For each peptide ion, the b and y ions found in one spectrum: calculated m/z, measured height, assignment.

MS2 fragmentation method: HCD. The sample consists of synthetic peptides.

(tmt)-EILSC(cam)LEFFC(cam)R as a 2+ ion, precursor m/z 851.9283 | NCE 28
175.12 | 0.320 y1
359.21 | 1.000 b1
472.30 | 0.880 b2
585.38 | 0.740 b3
629.29 | 0.730 y4
672.41 | 0.250 b4
832.44 | 0.360 b5
871.41 | 0.160 y6
945.53 | 0.160 b6
1031.44 | 0.230 y7
1074.57 | 0.810 b7
1118.48 | 0.590 y8
1221.64 | 0.260 b8
1231.56 | 0.470 y9
1344.64 | 0.440 y10
1368.71 | 0.170 b9

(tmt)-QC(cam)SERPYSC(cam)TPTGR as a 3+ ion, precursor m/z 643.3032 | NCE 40
175.12 | 0.790 y1
232.14 | 0.140 y2
333.19 | 0.090 y3
358.23 | 0.410 b1
430.24 | 0.470 y4
445.72 | 0.380 b5++
518.26 | 0.280 b2
531.29 | 0.190 y5
575.78 | 0.110 b7++
597.79 | 0.140 y10++
605.29 | 0.440 b3
619.30 | 0.160 b8++
691.32 | 0.290 y6
699.31 | 0.190 b9++
705.83 | 0.120 y12++
734.33 | 0.380 b4
749.83 | 0.160 b10++
778.35 | 0.490 y7
785.84 | 0.140 y13++
877.40 | 0.220 b13++
941.41 | 0.230 y8
1038.47 | 1.000 y9

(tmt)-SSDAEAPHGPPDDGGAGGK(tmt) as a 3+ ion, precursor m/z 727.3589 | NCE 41
317.20 | 0.080 b1
376.28 | 0.070 y1
404.23 | 0.050 b2
433.30 | 0.090 y2
490.32 | 0.210 y3
501.76 | 0.020 y9++
512.75 | 0.010 b8++
519.26 | 0.760 b3
550.28 | 0.030 y10++
561.36 | 0.070 y4
590.30 | 0.440 b4
618.38 | 0.070 y5
675.40 | 0.230 y6
719.34 | 1.000 b5
790.38 | 0.520 b6
887.43 | 0.040 b7
905.45 | 0.070 y8
1002.51 | 0.090 y9
1024.49 | 0.010 b8
1099.56 | 0.030 y10
1156.58 | 0.020 y11

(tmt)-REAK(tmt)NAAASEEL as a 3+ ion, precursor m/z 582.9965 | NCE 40
132.10 | 0.620 y1
193.64 | 0.030 b1++
258.16 | 0.040 b2++
261.14 | 0.040 y2
386.27 | 0.080 b1
472.31 | 0.070 b4++
529.33 | 0.210 b5++
564.85 | 0.550 b6++
600.37 | 1.000 b7++
635.89 | 0.810 b8++
679.40 | 0.640 b9++
743.92 | 0.540 b10++
808.44 | 0.160 b11++

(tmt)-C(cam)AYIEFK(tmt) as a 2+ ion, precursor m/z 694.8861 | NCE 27
376.28 | 0.530 y1
390.20 | 0.920 b1
461.24 | 0.650 b2
523.34 | 1.000 y2
624.30 | 0.840 b3
652.39 | 0.860 y3
737.39 | 0.630 b4
765.47 | 0.620 y4
866.43 | 0.680 b5
928.53 | 0.490 y5
999.57 | 0.640 y6
1013.50 | 0.210 b6

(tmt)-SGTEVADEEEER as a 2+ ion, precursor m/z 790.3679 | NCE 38
175.12 | 0.830 y1
304.16 | 0.850 y2
317.20 | 0.270 b1
374.22 | 0.130 b2
433.20 | 0.290 y3
475.27 | 0.170 b3
562.25 | 0.290 y4
604.31 | 0.670 b4
691.29 | 1.000 y5
703.38 | 0.410 b5
774.42 | 0.300 b6
806.32 | 0.110 y6
877.35 | 0.150 y7
889.45 | 0.760 b7
976.42 | 0.200 y8
1018.49 | 0.220 b8
1105.46 | 0.080 y9
1147.53 | 0.190 b9
1206.51 | 0.050 y10
1263.53 | 0.120 y11
1276.57 | 0.160 b10
1405.62 | 0.090 b11

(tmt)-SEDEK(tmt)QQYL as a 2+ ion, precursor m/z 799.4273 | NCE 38
132.10 | 0.020 y1
295.17 | 0.050 y2
317.20 | 0.190 b1
446.24 | 0.200 b2
524.29 | 0.270 b5++
561.27 | 0.850 b3
588.32 | 0.550 b6++
641.33 | 0.010 y8++
652.35 | 1.000 b7++
690.31 | 0.260 b4
733.88 | 0.460 b8++
908.54 | 0.140 y5
1037.58 | 0.260 y6
1047.57 | 0.050 b5
1152.61 | 0.070 y7
1175.63 | 0.030 b6
1281.65 | 0.090 y8

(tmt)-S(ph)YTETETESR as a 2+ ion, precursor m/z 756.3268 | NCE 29
175.12 | 0.250 y1
262.15 | 1.000 y2
391.19 | 0.080 y3
397.17 | 0.470 b1
492.24 | 0.370 y4
621.28 | 0.080 y5
722.33 | 0.420 y6
790.32 | 0.140 b4
851.37 | 0.130 y7
952.42 | 0.150 y8
1020.41 | 0.110 b6
1115.49 | 0.380 y9
1250.50 | 0.160 b8

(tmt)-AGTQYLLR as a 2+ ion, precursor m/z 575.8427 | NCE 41
175.12 | 0.910 y1
288.20 | 0.080 y2
301.21 | 0.140 b1
358.23 | 0.100 b2
401.29 | 0.050 y3
459.28 | 0.230 b3
564.35 | 0.060 y4
587.34 | 1.000 b4
692.41 | 0.050 y5
750.40 | 0.790 b5
793.46 | 0.040 y6
850.48 | 0.150 y7
863.48 | 0.230 b6

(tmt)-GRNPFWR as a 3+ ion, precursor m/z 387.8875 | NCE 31
175.12 | 0.750 y1
222.15 | 0.780 b2++
279.17 | 0.530 b3++
287.19 | 0.100 b1
303.16 | 0.410 y4++
327.70 | 0.100 b4++
361.20 | 0.670 y2
401.23 | 0.450 b5++
443.29 | 0.150 b2
494.27 | 0.270 b6++
508.27 | 0.660 y3
557.34 | 0.020 b3
605.32 | 1.000 y4
719.36 | 0.230 y5
801.46 | 0.070 b5

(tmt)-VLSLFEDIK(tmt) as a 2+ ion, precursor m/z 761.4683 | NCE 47
329.24 | 1.000 b1
376.28 | 0.440 y1
442.32 | 0.380 b2
489.36 | 0.370 y2
529.35 | 0.400 b3
604.39 | 0.070 y3
642.44 | 0.110 b4
733.43 | 0.050 y4
789.51 | 0.050 b5
880.50 | 0.040 y5
918.55 | 0.030 b6
993.58 | 0.020 y6
1033.58 | 0.080 b7
1080.61 | 0.020 y7